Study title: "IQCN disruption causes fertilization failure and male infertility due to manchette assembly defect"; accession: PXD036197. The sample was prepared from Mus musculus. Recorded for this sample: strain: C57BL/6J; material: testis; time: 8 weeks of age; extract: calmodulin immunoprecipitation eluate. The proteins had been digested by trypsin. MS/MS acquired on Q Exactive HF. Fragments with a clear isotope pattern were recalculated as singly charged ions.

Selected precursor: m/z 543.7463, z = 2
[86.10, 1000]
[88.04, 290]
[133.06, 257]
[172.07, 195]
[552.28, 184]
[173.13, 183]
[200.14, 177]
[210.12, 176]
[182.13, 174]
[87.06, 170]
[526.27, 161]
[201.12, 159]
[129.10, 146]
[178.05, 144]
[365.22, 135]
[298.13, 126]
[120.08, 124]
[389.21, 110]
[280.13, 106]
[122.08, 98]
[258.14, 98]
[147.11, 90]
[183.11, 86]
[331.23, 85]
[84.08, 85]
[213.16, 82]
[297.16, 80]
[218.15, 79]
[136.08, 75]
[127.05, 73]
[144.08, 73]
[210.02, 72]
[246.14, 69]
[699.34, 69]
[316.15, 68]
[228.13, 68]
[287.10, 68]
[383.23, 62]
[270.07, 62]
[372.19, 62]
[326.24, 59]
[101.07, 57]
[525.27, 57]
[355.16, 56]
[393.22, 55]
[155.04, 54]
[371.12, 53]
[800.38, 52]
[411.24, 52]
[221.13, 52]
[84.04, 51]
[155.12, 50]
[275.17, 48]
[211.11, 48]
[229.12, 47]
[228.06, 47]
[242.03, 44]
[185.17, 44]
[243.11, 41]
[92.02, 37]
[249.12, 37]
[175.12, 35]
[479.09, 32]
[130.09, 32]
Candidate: NGDTFYNQK
Conf.: 99%
Monoisotopic mass: 1085.4778 Da
Mass error: +0.2 ppm
Matched intensity: 32%
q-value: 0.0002
Measured neutral mass: 1085.478 Da
Cleavage: one end was not made by the enzyme
Order not shown by the fragments: N1-G2
Peak labels: Q-NH3 immonium at 84.04, K-NH3 immonium at 84.08, a1 at 87.06, D immonium at 88.04, Q immonium at 101.07, F immonium at 120.08, y1-H2O at 129.10, y1-NH3 at 130.09, Y immonium at 136.08, a2 at 144.08, y1 at 147.11, b2-NH3 at 155.04, b2 at 172.07, y2-NH3 at 258.14, b3-NH3 at 270.07, y2 at 275.17, b3 at 287.10, b4-NH3 at 371.12, y3-NH3 at 372.19, y3 at 389.21, y4 at 552.28, y5 at 699.34